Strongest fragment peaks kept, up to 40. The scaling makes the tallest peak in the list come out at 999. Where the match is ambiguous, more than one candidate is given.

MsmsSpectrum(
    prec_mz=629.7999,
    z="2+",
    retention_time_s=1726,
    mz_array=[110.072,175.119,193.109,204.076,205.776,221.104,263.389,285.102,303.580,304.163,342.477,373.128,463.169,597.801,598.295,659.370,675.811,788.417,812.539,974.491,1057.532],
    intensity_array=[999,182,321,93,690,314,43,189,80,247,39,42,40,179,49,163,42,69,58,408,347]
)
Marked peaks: {"110.072": "imm H", "974.491": "y7", "1057.532": "y8-CH4SO", "221.104": "b2-CH4SO", "304.163": "y2", "285.102": "b2", "175.119": "y1", "597.801": "precursor-CH4SO++", "659.370": "y5", "788.417": "y6", "463.169": "int M(+15.99)WE"}
Peptide: HM(+15.99)WEIIEER (prob. 99%)
Modifications: oxidation on M2; Calculated mass: 1257.5812 Da; Mass error: +3.2 ppm; Matched intensity: 68%; Backbone bonds with an ion: 5 of 8; Species: Pyrococcus furiosus; Precursor neutral mass: 1257.585 Da; Order not fixed by the main ion series: H1-M2, I5-E7

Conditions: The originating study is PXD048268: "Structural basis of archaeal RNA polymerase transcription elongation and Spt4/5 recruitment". The sample originates from Pyrococcus furiosus. Experimental condition: material: His-tag affinity eluate from cell lysate; genotype: His-tagged rpoD (RNA polymerase subunit D); treatment: pulldown bait: His-tagged RNA polymerase; time: 12 hours growth; medium: half-strength SME with yeast extract, peptone, pyruvate; setting: 95 °C, anaerobic. Digestion enzyme: trypsin. Analysis was carried out on Q Exactive HF.